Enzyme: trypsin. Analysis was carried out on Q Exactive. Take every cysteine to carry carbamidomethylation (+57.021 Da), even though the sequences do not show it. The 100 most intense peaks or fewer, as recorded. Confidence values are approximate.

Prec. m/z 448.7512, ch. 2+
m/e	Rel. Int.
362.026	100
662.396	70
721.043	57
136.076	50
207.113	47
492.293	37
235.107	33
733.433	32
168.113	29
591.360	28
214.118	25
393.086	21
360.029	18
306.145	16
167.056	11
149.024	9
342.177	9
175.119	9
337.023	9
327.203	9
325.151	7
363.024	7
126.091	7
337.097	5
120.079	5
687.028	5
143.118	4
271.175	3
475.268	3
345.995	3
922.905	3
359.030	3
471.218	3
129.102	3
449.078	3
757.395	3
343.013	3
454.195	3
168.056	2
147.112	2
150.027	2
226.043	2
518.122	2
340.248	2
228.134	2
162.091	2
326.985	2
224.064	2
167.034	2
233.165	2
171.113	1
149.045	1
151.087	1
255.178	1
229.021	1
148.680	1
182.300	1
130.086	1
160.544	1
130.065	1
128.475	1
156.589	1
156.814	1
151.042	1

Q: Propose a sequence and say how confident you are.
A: YAAVGFIR, probability 0.95

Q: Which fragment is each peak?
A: y1 (175.119) | y4 (492.293) | y5 (591.360) | y6 (662.396) | y7 (733.433) | b2 (235.107) | b3 (306.145) | y2-NH3 (271.175) | y4-NH3 (475.268) | a2 (207.113) | int. AV-CO (143.118) | int. AV (171.113) | int. AVG (228.134) | imm. F (120.079) | imm. Y (136.076)

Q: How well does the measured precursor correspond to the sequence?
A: Compared with the calculated m/z (448.7531), the error amounts to -4.2 ppm.

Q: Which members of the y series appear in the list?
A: y1, y4, y5, y6 and y7.